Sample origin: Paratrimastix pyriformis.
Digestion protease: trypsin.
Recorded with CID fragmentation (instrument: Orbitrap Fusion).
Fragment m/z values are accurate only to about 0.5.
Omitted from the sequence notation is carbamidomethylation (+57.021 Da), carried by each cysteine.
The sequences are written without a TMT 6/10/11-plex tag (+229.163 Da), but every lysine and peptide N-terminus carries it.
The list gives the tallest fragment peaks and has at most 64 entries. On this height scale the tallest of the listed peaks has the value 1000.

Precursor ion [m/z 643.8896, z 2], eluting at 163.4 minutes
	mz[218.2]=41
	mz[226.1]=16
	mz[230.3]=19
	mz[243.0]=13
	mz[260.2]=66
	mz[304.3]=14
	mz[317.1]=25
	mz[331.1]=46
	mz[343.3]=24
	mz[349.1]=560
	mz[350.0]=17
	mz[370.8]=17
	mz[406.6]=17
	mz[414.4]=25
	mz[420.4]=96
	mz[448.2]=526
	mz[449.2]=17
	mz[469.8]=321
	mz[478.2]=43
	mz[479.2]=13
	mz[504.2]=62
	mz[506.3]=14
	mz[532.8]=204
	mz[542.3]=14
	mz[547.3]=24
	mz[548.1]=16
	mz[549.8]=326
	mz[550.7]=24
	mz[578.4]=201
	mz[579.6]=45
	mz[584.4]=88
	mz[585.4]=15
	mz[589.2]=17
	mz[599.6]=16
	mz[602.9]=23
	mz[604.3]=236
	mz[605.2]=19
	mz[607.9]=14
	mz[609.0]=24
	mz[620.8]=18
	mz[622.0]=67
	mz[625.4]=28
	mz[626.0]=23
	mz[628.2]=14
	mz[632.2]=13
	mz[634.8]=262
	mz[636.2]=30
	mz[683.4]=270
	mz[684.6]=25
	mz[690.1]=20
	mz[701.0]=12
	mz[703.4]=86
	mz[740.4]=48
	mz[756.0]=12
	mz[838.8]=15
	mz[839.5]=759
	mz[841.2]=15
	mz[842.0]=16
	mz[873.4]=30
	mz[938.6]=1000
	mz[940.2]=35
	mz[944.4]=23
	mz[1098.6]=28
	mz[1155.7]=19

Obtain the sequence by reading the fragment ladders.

The neutral mass is 1285.765 Da for the 2+ precursor at m/z 643.8896.

y series, read from the C-terminus, beginning at water plus a proton (19.018):
y? 349.1: +330.1 = a gap that this step does not resolve
y? 448.2: +99.1 = V
y? 547.3: +99.1 = V
y? 604.3: +57.0 = G
y? 703.4: +99.1 = V
y? 873.4: +170.0 = a mass that would fit A + V, or G + L/I
y? 944.4: +71.0 = A
Gap between the last y ion and the whole peptide (MH+): 342.4 = L/I with the terminal +229.16

b ladder, starting at 1.007 for a proton, read from the N-terminus:
b1 343.3: +342.3 = L/I with the terminal +229.16
b2 414.4: +71.1 = A
b4 584.4: +170.0 = a mass that would fit A + V, or G + L/I
b5 683.4: +99.0 = V
b6 740.4: +57.0 = G
b7 839.5: +99.1 = V
b8 938.6: +99.1 = V
b9 1098.6: +160.0 = C(+57.02)
Gap between the last b ion and the whole peptide (MH+, less water): 170.2 = a mass that would fit A + V, or G + L/I

Reading, N- to C-terminus: LA<gap 170.0>VGVVC<gap 170.2> (unresolved stretches are given as masses). I and L are not distinguished.

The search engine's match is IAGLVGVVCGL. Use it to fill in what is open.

The gap of 170.0 is GL, calculated 170.106.
The gap of 170.2 is GL, calculated 170.106.
Its calculated mass is 1285.763 Da, and the precursor gives 1285.765.

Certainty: secure, 99%
Marked peaks:
331.1: y3-H2O
343.3: b1
349.1: y3
414.4: b2
448.2: y4
449.2: y4 iso1
547.3: y5
584.4: b4
585.4: b4 iso1
604.3: y6
605.2: y6 iso1
634.8: prec-H2O(2+)
683.4: b5
684.6: b5 iso1
703.4: y7
740.4: b6
839.5: b7
873.4: y9
938.6: b8
944.4: y10
1098.6: b9